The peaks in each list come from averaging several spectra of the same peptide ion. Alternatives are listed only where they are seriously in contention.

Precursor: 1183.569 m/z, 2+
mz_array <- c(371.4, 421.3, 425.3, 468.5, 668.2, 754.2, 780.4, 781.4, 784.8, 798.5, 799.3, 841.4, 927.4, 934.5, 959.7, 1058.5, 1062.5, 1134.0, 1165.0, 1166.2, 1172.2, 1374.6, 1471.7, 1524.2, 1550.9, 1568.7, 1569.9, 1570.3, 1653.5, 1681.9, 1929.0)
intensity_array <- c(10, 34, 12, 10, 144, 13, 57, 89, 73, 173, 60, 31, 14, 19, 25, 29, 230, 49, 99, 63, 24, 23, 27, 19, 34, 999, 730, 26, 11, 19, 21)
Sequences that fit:
1. QDPSQEIPPSDNVFDYIVFR, 90%
Chemical formula: C107H156N26O35
Theoretical neutral mass: 2365.1226 Da
Share of listed intensity explained: 63%
Protein's organism: Schizosaccharomyces pombe
Residues whose order the peaks leave open: Q1-E6, S10-N12, F14-I17, V18-R20
Peak assignments: 421.3 [y3], 668.2 [b6-NH3], 780.4 [b7-H2O], 781.4 [b7-NH3], 784.8 [y13²⁺], 798.5 [b7], 841.4 [y14²⁺], 959.7 [y7], 1058.5 [y8], 1062.5 [b10-NH3], 1374.6 [y11], 1471.7 [y12], 1550.9 [y13-H2O], 1568.7 [y13], 1929.0 [b17-NH3]

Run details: The sample was prepared from Schizosaccharomyces pombe. Fragmentation: CID. Fragment masses are of low resolution, good to about 0.5 m/z.